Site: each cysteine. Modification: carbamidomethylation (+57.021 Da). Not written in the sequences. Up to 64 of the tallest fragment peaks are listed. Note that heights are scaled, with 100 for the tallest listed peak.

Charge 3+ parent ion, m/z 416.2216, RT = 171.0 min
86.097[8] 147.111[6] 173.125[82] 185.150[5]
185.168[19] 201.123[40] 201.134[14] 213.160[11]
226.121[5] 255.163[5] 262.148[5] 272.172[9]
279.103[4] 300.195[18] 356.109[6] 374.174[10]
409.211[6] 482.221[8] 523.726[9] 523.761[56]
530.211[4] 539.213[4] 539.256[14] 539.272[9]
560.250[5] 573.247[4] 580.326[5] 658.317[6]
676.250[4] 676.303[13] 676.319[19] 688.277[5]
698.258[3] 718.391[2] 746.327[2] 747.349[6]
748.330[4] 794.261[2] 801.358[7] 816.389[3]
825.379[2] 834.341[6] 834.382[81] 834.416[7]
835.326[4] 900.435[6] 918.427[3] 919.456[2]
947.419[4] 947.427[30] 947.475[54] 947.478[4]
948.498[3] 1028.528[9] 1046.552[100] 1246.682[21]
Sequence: SLVLSAHGGYDK, probability 99%
PTMs: none | Theoretical neutral mass: 1245.6354 Da | Mass error: +6.1 ppm | Neutral mass: 1245.643 Da
Fragment assignments:
1046.552: y10+
173.125: a2+
834.382: y8+
523.761: y10++
947.475: y9+
201.123: b2+
185.168: LV-CO internal
300.195: b3+
539.256: y5+
676.303: y6+
213.160: LV internal
374.174: y7++
1028.528: y10-H2O+
482.221: y4+
86.097: imm(L/I)
747.349: y7+
147.111: y1+
658.317: y6-H2O+
580.326: y11++
262.148: y2+
279.103: YD internal
816.389: y8-H2O+

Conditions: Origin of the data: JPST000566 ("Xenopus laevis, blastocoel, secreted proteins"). Source organism: Xenopus laevis. Protein cleavage by trypsin.